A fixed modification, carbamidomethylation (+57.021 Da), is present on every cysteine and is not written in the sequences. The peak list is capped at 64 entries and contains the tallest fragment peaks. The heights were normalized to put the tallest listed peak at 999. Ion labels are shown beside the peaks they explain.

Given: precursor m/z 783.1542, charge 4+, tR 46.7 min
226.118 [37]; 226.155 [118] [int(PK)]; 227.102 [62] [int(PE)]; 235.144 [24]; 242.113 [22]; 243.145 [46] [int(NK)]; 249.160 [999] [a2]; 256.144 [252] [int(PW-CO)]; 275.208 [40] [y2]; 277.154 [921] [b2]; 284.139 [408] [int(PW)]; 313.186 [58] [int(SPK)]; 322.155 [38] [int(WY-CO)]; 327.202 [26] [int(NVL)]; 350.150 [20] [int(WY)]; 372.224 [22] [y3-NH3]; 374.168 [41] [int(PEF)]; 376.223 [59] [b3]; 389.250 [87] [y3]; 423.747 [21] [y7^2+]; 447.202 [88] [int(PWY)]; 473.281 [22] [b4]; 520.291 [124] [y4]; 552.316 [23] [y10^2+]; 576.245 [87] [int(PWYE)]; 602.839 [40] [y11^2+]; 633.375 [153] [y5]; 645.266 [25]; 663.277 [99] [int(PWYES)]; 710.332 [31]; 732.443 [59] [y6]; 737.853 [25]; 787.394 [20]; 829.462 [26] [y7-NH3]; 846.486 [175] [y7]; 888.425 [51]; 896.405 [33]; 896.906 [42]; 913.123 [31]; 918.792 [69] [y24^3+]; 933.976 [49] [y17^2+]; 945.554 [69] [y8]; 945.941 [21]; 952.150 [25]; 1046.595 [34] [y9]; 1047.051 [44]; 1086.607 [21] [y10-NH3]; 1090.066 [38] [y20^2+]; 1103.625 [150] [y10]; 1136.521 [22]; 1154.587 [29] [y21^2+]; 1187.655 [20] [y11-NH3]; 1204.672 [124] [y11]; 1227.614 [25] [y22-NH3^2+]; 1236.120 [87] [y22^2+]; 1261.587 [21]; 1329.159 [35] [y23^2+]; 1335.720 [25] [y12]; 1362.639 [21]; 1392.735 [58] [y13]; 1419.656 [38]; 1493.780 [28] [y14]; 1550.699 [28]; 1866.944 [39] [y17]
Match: LYVPWYESPKPEFTGMTGTVNVLMNKK (confidence 0.99)
Calculated mass: 3128.5715 Da
Bond coverage: 20 of 26
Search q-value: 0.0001
Protein: Uncharacterized protein (RIL182_01434, C7GGY8)
Organism: Roseburia intestinalis
Measured neutral mass: 3128.588 Da
Stretches of unproven order: L1-Y2, S8-K10, P11-F13

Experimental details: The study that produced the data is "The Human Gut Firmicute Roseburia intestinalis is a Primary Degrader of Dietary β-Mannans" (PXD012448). Organism(s): Roseburia intestinalis L1-82. Mid-exponential cultures; bead-beating lysis, TCA precipitation, SDS-PAGE cut into five slices, in-gel tryptic digestion, C18 ZipTip desalting; nanoLC-MS/MS on Q Exactive; MaxQuant label-free quantification. Sample details: strain: L1-82; genome: PRJNA30005; medium: YCFA with 0.5% glucose; time: mid-exponential phase. Enzymatic digestion was performed using trypsin. Run on Q Exactive, fragmented with HCD.